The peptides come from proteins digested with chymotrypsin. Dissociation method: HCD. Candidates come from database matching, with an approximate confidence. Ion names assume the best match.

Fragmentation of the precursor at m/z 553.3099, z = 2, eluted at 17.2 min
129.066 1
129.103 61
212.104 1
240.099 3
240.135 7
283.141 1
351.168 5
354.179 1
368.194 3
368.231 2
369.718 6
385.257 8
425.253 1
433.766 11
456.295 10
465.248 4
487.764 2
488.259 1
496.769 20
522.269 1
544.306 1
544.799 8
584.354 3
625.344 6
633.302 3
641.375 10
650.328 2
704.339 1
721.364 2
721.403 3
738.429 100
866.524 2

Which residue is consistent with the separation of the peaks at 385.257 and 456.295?
The step is 71.038; alanine (A) has residue mass 71.037 and matches it.

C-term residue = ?
Leucine or isoleucine, symbol L/I.

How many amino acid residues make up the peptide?
It has 10 residues.

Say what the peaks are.
m/z 212.104: a2
m/z 240.099: b2
m/z 283.141: internal-PGQ
m/z 351.168: b3-NH3
m/z 354.179: internal-PGQA
m/z 368.194: b3
m/z 368.231: y3-NH3
m/z 369.718: y7^2
m/z 385.257: y3
m/z 425.253: y8-NH3^2
m/z 433.766: y8^2
m/z 456.295: y4
m/z 465.248: b4
m/z 487.764: b9^2
m/z 522.269: b5
m/z 544.306: parent-H2O^2
m/z 544.799: parent-NH3^2
m/z 584.354: y5
m/z 633.302: b6-NH3
m/z 641.375: y6
m/z 650.328: b6
m/z 704.339: b7-NH3
m/z 721.364: b7
m/z 721.403: y7-NH3
m/z 738.429: y7
m/z 866.524: y8

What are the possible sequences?
(pyro)-QQKPGQAPRL - 99%

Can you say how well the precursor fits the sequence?
Computed m/z 553.3093, giving +1.1 ppm error.